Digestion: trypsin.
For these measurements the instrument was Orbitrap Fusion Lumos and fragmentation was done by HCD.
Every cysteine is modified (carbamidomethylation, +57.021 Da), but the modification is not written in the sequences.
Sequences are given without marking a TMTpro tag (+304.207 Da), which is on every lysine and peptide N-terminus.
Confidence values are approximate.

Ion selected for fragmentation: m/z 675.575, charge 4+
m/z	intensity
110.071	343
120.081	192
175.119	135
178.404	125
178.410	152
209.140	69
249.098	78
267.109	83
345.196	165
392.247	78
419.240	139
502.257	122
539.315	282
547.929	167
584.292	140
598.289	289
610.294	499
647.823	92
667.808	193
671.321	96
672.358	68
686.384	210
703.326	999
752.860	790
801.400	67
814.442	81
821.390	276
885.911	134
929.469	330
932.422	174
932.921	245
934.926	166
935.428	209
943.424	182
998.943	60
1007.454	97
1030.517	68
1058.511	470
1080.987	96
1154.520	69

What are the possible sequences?
SFFQDEHVADSENAENRPFR, probability 99%

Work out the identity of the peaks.
703.33 y12^2+ | 752.86 y13^2+ | 610.29 y10^2+ | 1058.51 b6 | 110.07 H immonium | 929.47 b5 | 598.29 b7^2+ | 539.32 b2 | 821.39 y14^2+ | 932.92 b14-NH3^2+ | 686.38 b3 | 667.81 y11^2+ | 120.08 F immonium | 943.42 y16^2+ | 932.42 b14-H2O^2+ | 547.93 y14^3+ | 345.20 y5^2+ | 419.24 y3 | 175.12 y1 | 885.91 y15^2+ | 502.26 y8^2+ | 1007.45 y17^2+ | 671.32 precursor-NH3^4+ | 1080.99 y18^2+ | 647.82 b8^2+ | 267.11 internal-EH | 814.44 b4 | 249.10 internal-EH-H2O | 392.25 b1 | 1154.52 y19^2+ | 1030.52 a6 | 672.36 y5-NH3 | 801.40 y6-NH3 | 998.94 y17-NH3^2+